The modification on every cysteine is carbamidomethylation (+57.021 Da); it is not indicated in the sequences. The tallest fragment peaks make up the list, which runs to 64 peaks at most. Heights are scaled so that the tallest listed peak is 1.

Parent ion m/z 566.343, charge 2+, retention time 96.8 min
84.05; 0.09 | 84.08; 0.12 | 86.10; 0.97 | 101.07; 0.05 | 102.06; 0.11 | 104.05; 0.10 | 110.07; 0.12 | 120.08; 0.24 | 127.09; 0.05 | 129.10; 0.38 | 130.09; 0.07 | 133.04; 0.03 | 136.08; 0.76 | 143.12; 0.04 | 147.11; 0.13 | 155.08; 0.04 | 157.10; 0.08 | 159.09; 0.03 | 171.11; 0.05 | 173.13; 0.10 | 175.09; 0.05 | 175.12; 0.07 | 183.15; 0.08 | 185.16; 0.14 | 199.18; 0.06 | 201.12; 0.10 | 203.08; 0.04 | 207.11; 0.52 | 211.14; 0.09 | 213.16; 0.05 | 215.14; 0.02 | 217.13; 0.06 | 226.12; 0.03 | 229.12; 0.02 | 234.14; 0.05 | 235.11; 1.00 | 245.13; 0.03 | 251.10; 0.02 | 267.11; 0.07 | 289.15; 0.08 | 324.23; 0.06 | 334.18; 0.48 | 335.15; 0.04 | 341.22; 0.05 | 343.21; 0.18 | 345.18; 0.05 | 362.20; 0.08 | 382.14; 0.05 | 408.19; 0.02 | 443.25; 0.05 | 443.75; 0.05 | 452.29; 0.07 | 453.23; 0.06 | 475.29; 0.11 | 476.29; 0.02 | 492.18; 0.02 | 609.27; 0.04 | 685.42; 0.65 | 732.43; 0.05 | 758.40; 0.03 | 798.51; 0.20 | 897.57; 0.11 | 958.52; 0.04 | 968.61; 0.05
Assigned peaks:
mz,ion
147.11,y1
234.14,y2
362.20,y3
475.29,y4
685.42,y6
343.21,y6(2+)
798.51,y7
897.57,y8
968.61,y9
235.11,b2
334.18,b3
129.10,y1-H2O
130.09,y1-NH3
345.18,y3-NH3
207.11,a2
143.12,internal-AV-CO
171.11,internal-AV
183.15,internal-LP-CO
185.16,internal-VL-CO
211.14,internal-LP
213.16,internal-VL
324.23,internal-LPL
452.29,internal-PLLQ
84.05,Q-NH3 immonium
84.08,K-NH3 immonium
86.10,L/I immonium
101.07,Q immonium
136.08,Y immonium
Peptide candidates:
  YAVLPLLQSK	99%
Molecular formula: C54H90N12O14 | Calculated monoisotopic mass: 1130.6699 Da | Matched intensity: 76% | Backbone bonds with an ion: 8 of 9 | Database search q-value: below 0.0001 | Order not shown by the fragments: P5-L6

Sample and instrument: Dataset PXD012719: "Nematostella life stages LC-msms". The biological source of the sample is Nematostella vectensis. Peptides were generated by digestion with trypsin. Which instrument and fragmentation? Q Exactive and HCD.